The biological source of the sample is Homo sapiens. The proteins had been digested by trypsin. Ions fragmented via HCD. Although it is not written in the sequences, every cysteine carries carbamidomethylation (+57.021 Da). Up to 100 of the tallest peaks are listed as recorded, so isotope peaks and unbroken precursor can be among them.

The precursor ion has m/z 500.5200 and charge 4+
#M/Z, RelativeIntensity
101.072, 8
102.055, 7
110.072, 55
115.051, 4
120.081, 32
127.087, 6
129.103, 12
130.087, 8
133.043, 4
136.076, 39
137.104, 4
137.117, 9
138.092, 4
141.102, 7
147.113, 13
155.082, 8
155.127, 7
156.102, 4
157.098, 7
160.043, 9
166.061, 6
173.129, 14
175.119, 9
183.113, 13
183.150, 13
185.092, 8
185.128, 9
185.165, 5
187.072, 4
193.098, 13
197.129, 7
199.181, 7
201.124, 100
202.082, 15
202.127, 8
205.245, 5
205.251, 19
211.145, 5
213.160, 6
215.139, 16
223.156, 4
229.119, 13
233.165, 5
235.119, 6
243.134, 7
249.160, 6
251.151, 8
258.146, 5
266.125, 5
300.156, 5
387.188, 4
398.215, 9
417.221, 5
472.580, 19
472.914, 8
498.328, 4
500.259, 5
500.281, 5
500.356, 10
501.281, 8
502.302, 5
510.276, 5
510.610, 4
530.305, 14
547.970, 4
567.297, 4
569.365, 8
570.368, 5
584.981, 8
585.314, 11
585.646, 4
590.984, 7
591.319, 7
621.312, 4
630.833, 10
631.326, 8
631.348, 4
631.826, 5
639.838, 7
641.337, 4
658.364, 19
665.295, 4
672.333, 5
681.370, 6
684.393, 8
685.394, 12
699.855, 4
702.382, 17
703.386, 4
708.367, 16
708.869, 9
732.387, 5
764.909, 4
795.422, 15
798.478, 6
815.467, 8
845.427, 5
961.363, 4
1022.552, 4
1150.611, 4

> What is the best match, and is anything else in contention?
{"DLEILHQQNIHQLQNR": 0.99}

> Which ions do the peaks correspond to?
101.072 is immonium Q, 102.055 is immonium E, 110.072 is immonium H, 175.119 is y1, 201.124 is a2, 202.127 is a2 isotope, 229.119 is b2, 398.215 is y6(2+), 417.221 is y3, 472.580 is y11(3+), 472.914 is y11(3+) isotope, 510.276 is y12(3+), 510.610 is y12(3+) isotope, 530.305 is y4, 547.970 is y13(3+), 567.297 is y9-NH3(2+), 590.984 is y14(3+), 591.319 is y14(3+) isotope, 631.326 is y10-NH3(2+), 631.826 is y10-NH3(2+) isotope, 639.838 is y10(2+), 641.337 is y5-NH3, 658.364 is y5, 699.855 is y11-NH3(2+), 708.367 is y11(2+), 708.869 is y11(2+) isotope, 764.909 is y12(2+), 795.422 is y6, 1022.552 is y8, 1150.611 is y9